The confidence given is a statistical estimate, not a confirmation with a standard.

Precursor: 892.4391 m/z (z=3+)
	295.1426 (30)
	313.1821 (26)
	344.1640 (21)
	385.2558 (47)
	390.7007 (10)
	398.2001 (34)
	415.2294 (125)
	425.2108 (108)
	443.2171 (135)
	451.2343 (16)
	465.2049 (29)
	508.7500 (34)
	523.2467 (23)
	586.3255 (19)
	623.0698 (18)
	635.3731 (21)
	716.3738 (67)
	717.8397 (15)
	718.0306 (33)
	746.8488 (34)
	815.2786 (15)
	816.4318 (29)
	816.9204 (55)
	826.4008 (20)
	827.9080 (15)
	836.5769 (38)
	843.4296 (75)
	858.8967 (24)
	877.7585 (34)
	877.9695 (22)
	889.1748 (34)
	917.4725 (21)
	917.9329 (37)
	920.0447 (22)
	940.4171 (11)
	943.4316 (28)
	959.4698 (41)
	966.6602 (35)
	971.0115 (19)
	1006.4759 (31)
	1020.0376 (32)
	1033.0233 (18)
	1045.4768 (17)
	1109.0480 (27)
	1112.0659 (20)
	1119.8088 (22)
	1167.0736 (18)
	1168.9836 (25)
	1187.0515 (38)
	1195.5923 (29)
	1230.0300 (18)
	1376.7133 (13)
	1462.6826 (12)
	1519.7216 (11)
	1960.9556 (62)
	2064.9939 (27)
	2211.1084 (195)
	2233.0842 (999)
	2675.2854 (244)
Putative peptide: unknown

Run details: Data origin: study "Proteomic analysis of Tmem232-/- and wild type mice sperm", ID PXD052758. The sample under study is from Mus musculus. The sample: material: sperm from caudal epididymis; time: 8 weeks old; multiplexed genotypes: Tmem232 knockout and wild type. The peptides come from proteins digested with trypsin. The experiment used timsTOF Pro as its mass spectrometer. Fragment peaks have been charge-reduced to 1+ wherever their charge could be determined.